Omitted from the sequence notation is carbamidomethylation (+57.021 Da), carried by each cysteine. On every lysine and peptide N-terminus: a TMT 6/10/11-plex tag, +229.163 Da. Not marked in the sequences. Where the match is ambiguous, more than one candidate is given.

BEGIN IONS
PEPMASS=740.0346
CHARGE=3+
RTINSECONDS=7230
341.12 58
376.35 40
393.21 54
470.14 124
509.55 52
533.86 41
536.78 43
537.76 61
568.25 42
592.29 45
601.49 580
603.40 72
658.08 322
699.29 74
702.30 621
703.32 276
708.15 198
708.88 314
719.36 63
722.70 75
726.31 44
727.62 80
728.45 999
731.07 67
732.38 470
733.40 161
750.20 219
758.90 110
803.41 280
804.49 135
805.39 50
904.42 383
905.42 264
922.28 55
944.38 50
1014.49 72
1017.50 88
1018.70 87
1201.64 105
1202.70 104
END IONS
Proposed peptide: YPLEPDQEITTPDWER (0.99)
Modified residues: only the fixed ones; Formula: C97[13C]4H149N22[15N]O33; Theoretical neutral mass: 2217.0793 Da; Intensity explained: 63%; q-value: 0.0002; Protein match: Replication factor C subunit 3 (PAPYR_2522, A0ABQ8URC9); Residues: 249-264; Stretches of unproven order: P2-L3, P5-D6, P12-R16
Peak identities: 702.30 is y5; 803.41 is y6; 904.42 is y7; 1017.50 is y8; 509.55 is y8^2; 393.21 is b1; 603.40 is b3; 732.38 is b4; 944.38 is b6; 536.78 is b7^2; 1201.64 is b8; 601.49 is b8^2; 658.08 is b9^2; 708.15 is b10^2; 758.90 is b11^2; 592.29 is b8-18^2; 699.29 is b10-18^2; 703.32 is y5+i; 733.40 is b4+i; 804.49 is y6+i; 905.42 is y7+i

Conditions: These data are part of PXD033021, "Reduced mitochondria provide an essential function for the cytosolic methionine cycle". The sample is from Paratrimastix pyriformis. Conditions of this sample: material: cells; tmt channels: differential centrifugation subcellular fractions (LOPIT). The peptides come from proteins digested with trypsin. Spectra were acquired by CID fragmentation; the instrument was Orbitrap Fusion. Low-resolution MS/MS; allow 0.5 m/z on fragment masses.